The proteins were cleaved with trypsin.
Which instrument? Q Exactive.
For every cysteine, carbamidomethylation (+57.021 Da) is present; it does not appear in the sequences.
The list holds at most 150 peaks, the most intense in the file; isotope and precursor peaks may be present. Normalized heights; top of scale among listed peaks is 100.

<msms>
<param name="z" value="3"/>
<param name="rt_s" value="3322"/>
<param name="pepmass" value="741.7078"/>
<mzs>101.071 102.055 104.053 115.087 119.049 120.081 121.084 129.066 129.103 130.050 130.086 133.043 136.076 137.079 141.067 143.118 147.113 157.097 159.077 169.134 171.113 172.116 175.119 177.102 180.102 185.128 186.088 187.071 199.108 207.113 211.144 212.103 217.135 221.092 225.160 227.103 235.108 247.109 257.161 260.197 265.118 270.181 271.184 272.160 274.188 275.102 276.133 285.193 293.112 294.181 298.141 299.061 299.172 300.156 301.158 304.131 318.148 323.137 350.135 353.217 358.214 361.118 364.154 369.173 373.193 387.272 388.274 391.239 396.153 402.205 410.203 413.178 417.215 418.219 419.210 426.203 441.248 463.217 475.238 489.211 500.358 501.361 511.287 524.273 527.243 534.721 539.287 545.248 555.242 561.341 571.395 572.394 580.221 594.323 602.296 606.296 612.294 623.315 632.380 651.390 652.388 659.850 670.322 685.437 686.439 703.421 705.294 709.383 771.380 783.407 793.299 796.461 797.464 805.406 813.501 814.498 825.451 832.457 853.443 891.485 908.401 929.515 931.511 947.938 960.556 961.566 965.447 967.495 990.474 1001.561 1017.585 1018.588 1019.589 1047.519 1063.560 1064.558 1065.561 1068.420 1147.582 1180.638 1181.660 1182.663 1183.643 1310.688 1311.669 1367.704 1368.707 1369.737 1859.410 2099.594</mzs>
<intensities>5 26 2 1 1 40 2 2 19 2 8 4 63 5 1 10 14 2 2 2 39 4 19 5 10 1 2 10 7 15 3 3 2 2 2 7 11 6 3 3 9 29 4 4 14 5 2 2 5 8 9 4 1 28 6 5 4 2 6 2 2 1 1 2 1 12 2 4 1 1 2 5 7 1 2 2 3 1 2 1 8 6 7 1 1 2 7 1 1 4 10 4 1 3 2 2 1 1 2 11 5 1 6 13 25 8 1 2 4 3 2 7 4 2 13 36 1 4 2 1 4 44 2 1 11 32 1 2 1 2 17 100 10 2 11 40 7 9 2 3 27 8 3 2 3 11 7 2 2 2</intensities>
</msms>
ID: YAESEKAECLLPEAAGLMIK - almost certain, 99%
Theoretical neutral mass: 2222.0963 Da
Precursor mass error: +2.4 ppm
Bonds covered: 13 of 19
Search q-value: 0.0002
Protein: Nucleotidyl transferase domain-containing protein (TPE_0728, S6A852)
Protein positions: 240-259
Observed mass: 2222.102 Da
Stretches of unproven order: Y1-A2, S4-E5, K6-E8, G16-L17
Explained peaks:
ion	m/z
Imm-Y	136.076
y9+	929.515
Imm-E	102.055
y1-H2O+	129.103
a2+	207.113
y1+	147.113
b2+	235.108
b9+	1068.420
y1-NH3+	130.086
y7+	703.421
Imm-Y isotope	137.079
Imm-C(cam)	133.043
y8+	832.457
b8+	908.401
y5+	561.341
y3+	391.239
y2+	260.197
Imm-M	104.053
y6+	632.380
b9++	534.721
b5+	580.221
b3+	364.154
Looks chimeric with: LGEYGFQNALIVR, 2+, precursor 740.40. Ions: b2+ 171.113, y1+ 175.119, y2+ 274.188, b3+ 300.156, y3+ 387.272, b4+ 463.217, y4+ 500.358, y5+ 571.395, y6+ 685.437, y9+ 1017.585